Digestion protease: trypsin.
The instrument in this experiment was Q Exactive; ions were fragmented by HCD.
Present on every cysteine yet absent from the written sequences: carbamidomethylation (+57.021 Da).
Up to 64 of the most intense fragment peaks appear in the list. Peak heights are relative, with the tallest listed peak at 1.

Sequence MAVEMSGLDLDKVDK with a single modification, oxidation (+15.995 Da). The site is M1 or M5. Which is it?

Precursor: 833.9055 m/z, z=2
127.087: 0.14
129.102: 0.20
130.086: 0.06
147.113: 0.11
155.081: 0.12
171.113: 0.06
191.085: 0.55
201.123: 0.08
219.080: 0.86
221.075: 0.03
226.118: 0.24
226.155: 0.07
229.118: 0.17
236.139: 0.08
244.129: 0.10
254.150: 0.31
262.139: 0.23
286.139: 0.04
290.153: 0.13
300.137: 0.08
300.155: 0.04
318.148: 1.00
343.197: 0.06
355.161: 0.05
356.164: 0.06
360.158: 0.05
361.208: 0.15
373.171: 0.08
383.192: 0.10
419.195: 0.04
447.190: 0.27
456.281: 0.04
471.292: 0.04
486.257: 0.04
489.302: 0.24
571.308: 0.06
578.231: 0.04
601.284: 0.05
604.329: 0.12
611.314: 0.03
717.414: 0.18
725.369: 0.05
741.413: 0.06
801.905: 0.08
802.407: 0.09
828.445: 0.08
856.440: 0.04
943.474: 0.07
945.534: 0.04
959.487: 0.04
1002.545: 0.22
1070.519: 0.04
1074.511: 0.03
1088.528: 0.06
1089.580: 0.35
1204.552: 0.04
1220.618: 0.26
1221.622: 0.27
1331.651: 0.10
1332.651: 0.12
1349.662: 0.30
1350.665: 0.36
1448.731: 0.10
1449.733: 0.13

Localized to M1: M[+15.9949]AVEMSGLDLDKVDK. Fits M1, not M5: b2 at 219.080, b3 at 318.148 and y12 at 1349.662.

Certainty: 99%
Annotation: 129.102 = y1-H2O, 130.086 = y1-NH3, 147.113 = y1, 155.081 = b2-CH4SO, 171.113 = int. AV, 191.085 = a2, 201.123 = int. VE-CO, 219.080 = b2, 229.118 = int. VE, 244.129 = y2-H2O, 254.150 = b3-CH4SO, 262.139 = y2, 286.139 = int. GLD, 290.153 = a3, 300.137 = b3-H2O, 300.155 = int. AVE, 318.148 = b3, 343.197 = y3-H2O, 360.158 = int. VEM, 361.208 = y3, 373.171 = int. SGLD, 383.192 = b4-CH4SO, 419.195 = a4, 447.190 = b4, 456.281 = int. LDKV, 471.292 = y4-H2O, 489.302 = y4, 578.231 = b5, 604.329 = y5, 717.414 = y6, 801.905 = precursor-CH4SO++, 802.407 = precursor-CH4SO++ isotope, 1002.545 = y9, 1089.580 = y10, 1220.618 = y11, 1221.622 = y11 isotope, 1331.651 = y12-H2O, 1332.651 = y12-H2O isotope, 1349.662 = y12, 1350.665 = y12 isotope, 1448.731 = y13, 1449.733 = y13 isotope